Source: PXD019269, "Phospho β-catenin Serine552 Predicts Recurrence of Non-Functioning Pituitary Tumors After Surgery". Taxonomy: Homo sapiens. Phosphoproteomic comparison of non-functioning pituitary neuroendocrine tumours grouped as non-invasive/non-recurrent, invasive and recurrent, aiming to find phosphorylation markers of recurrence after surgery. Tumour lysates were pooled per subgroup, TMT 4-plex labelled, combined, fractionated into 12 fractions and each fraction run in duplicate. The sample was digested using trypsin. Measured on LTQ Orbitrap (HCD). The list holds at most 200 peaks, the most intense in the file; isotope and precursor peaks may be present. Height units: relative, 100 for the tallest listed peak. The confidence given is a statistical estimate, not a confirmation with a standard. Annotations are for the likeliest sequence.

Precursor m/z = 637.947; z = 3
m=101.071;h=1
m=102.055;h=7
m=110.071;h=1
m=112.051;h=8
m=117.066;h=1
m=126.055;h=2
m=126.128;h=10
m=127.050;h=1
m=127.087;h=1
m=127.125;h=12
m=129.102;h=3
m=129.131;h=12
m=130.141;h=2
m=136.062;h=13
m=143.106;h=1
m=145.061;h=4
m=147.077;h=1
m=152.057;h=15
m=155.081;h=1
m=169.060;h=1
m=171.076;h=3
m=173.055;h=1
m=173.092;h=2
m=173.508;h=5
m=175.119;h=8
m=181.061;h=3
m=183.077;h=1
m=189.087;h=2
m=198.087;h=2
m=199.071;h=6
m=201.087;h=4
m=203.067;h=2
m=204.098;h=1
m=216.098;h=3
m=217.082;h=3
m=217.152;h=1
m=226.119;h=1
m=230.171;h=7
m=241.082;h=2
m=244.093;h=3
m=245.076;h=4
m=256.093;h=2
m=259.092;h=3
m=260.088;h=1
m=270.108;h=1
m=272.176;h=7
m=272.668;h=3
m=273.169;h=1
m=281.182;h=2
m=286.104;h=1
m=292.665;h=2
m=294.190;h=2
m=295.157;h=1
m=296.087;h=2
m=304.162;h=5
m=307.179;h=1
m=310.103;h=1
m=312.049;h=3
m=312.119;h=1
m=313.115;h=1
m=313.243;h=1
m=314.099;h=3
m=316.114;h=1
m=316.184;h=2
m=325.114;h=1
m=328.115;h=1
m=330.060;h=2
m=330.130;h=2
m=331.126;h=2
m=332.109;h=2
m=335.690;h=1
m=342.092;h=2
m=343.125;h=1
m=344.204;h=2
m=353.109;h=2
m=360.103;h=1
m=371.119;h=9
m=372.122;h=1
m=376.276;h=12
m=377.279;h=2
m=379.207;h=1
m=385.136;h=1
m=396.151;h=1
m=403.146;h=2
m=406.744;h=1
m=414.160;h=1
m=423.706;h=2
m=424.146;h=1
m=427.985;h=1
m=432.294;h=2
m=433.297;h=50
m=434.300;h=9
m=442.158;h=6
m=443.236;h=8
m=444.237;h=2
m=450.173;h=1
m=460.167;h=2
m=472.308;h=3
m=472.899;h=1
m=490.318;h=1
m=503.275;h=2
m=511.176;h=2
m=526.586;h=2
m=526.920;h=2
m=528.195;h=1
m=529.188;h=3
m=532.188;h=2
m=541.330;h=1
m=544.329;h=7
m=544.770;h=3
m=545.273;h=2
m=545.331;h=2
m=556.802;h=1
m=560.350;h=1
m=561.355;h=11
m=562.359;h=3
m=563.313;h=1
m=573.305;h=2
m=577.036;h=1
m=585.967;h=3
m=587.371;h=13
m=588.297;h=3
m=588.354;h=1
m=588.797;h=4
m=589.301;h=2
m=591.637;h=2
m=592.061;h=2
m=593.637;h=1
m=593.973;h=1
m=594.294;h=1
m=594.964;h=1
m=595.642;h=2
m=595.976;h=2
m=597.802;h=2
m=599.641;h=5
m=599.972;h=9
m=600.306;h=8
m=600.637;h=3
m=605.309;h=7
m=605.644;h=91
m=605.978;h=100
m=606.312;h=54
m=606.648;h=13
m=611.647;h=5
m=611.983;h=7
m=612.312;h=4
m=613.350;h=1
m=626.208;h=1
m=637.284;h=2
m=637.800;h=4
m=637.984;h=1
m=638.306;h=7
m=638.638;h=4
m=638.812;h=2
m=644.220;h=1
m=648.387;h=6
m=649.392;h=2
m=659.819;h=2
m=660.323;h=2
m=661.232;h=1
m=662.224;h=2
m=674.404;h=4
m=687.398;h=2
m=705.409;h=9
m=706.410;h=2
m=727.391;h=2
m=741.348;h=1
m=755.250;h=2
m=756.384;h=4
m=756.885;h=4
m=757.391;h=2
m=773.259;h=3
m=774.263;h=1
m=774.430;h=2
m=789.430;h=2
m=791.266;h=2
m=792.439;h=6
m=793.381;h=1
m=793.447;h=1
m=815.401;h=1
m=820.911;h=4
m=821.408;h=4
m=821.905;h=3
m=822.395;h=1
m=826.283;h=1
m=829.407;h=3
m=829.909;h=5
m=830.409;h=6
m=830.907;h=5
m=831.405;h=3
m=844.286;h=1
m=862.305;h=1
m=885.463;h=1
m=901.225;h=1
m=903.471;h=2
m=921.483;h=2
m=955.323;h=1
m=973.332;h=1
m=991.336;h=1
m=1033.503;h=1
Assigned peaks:
* 376.276 = y1+
* 433.297 = y2+
* 217.152 = y2++
* 561.355 = y3+
* 281.182 = y3++
* 648.387 = y4+
* 705.409 = y5+
* 792.439 = y6+
* 921.483 = y7+
* 217.082 = b2+
* 332.109 = b3+
* 460.167 = b5+
* 662.224 = b7+
* 791.266 = b8+
* 862.305 = b9+
* 544.329 = y3-NH3+
* 272.668 = y3-NH3++
* 316.184 = y4-NH3++
* 687.398 = y5-H2O+
* 344.204 = y5-H2O++
* 774.430 = y6-H2O+
* 903.471 = y7-H2O+
* 1033.503 = y8-NH3+
* 199.071 = b2-H2O+
* 314.099 = b3-H2O+
* 371.119 = b4-H2O+
* 442.158 = b5-H2O+
* 529.188 = b6-H2O+
* 644.220 = b7-H2O+
* 773.259 = b8-H2O+
* 973.332 = b10-H2O+
* 102.055 = a1+
* 189.087 = a2+
* 198.087 = internal GAS-H2O
* 216.098 = internal GAS
* 244.093 = internal DGA
* 260.088 = internal SDG
* 312.119 = internal EAE-H2O
* 316.114 = internal DEA
* 330.130 = internal EAE
* 331.126 = internal SDGA
* 403.146 = internal ASDE
* 101.071 = Imm-Q
* 230.171 = whole tag
* 126.128 = tag reporter
* 127.125 = tag reporter
* 129.131 = tag reporter
* 130.141 = tag reporter
* 273.169 = y3-NH3++ 13C
* 372.122 = b4-H2O+ 13C
* 377.279 = y1+ 13C
* 434.300 = y2+ 13C
* 545.331 = y3-NH3+ 13C
* 562.359 = y3+ 13C
* 649.392 = y4+ 13C
* 706.410 = y5+ 13C
* 774.263 = b8-H2O+ 13C
* 793.447 = y6+ 13C
Likeliest peptide: ESDGASDEAEESGSQGK(tmt)
Confidence in the match: 99%
Theoretical neutral mass: 1910.8180 Da
Matched intensity: 29%
Cleavages seen: 13 of 16
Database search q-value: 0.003
Protein match: Protein phosphatase 1B (PPM1B, O75688)
Taxon: Homo sapiens
Neutral mass: 1910.819 Da